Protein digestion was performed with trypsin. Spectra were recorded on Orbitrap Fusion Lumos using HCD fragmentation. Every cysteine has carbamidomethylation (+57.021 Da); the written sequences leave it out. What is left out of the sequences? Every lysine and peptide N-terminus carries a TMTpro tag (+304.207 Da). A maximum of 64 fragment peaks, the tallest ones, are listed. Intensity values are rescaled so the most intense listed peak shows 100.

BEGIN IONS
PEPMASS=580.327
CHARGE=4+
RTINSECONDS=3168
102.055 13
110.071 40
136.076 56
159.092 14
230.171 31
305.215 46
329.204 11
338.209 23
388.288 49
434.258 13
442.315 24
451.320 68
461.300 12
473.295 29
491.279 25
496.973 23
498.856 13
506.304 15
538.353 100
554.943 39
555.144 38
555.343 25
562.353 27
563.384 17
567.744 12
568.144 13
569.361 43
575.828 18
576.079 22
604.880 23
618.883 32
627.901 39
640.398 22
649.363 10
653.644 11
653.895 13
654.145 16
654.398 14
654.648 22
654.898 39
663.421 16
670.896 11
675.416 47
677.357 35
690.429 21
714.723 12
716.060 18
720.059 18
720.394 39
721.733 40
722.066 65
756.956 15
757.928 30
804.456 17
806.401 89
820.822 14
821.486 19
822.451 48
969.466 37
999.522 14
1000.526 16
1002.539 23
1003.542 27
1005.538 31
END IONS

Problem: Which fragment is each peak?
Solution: 102.06 = imm E, 110.07 = imm H, 136.08 = imm Y, 159.09 = imm W, 305.22 = cleaved tag, 329.20 = y3-H2O^2, 338.21 = y3^2, 434.26 = b1, 451.32 = y1, 491.28 = b2, 538.35 = y2, 562.35 = KE internal, 575.83 = p-H2O^4, 576.08 = p-NH3^4, 618.88 = y5^2, 649.36 = a3, 675.42 = y3, 677.36 = b3, 756.96 = y7^2, 757.93 = b7^2, 804.46 = y4, 806.40 = b4, 822.45 = b8^2, 969.47 = b5

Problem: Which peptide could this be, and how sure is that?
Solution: {"EGWEYLKEHSK": "fairly high, 90%"}

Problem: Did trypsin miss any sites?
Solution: 1 altogether: after K7.